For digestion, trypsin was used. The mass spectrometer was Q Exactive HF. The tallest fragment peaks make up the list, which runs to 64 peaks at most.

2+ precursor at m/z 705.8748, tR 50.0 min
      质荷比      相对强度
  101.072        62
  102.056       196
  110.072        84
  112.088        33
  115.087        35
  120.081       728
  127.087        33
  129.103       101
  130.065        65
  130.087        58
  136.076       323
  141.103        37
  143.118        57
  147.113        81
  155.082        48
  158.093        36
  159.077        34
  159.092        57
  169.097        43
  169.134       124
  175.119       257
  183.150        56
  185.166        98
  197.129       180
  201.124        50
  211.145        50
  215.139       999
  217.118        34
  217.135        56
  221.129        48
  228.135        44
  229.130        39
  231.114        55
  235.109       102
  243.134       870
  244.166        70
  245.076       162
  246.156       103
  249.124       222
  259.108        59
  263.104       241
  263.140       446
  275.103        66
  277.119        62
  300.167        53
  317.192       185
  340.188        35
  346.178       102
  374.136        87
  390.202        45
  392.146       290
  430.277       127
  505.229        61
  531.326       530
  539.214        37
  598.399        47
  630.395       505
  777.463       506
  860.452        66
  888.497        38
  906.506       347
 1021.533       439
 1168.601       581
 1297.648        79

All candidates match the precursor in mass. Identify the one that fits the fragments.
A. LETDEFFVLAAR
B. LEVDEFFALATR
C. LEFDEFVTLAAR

LEFDEFVTLAAR, labeled C. Matched b and y ions: 7 for A, 5 for B and 14 for C.

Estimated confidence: high
Peak labels: imm(E) 102.056 | imm(R-NH3) 112.088 | imm(F) 120.081 | y1-NH3+ 158.093 | y1+ 175.119 | internal VT 201.124 | a2+ 215.139 | y2-NH3+ 229.130 | internal FD-CO 235.109 | b2+ 243.134 | internal DE 245.076 | y2+ 246.156 | internal EF-CO 249.124 | internal EF-H2O 259.108 | internal FD 263.104 | internal EF 277.119 | y3-NH3+ 300.167 | y3+ 317.192 | internal EFD-H2O 374.136 | b3+ 390.202 | internal EFD 392.146 | y4+ 430.277 | b4+ 505.229 | y5+ 531.326 | internal FDEF 539.214 | y6+ 630.395 | y7+ 777.463 | y8-H2O+ 888.497 | y8+ 906.506 | y9+ 1021.533 | y10+ 1168.601 | y11+ 1297.648